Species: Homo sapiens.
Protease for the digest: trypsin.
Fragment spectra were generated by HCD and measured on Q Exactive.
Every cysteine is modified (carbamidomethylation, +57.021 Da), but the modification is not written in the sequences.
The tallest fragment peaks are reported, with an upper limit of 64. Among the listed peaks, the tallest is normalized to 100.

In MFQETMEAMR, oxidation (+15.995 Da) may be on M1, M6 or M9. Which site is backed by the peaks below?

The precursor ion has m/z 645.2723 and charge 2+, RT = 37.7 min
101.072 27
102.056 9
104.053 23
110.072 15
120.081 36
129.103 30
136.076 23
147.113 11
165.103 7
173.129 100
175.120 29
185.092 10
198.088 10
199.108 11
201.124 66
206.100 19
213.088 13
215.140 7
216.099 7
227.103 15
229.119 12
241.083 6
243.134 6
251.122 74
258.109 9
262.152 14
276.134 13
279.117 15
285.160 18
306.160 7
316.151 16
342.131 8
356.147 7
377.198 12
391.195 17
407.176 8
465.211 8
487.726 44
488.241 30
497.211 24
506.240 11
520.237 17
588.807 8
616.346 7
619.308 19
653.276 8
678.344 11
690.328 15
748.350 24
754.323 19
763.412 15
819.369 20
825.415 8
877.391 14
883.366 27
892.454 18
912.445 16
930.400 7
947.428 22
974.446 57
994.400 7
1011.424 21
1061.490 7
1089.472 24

The modified residue is M6: MFQETM(+15.99)EAMR. Ion evidence (y2 at 306.160, y3 at 377.198 and y4 at 506.240) fits M6, not M9. Agreement with y6 at 754.323, y7 at 883.366 and y8 at 1011.424 is found for M6 but not for M1.

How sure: 99%
Fragment ions:
mz,ion
251.122,a2
120.081,F immonium
175.120,y1
101.072,Q immonium
883.366,y7
497.211,y8-H2O^2
104.053,M immonium
947.428,y8-CH4SO
1011.424,y8
819.369,y7-CH4SO
754.323,y6
279.117,b2
690.328,y6-CH4SO
377.198,y3
506.240,y4
102.056,E immonium
407.176,b3
653.276,y5
994.400,y8-NH3
306.160,y2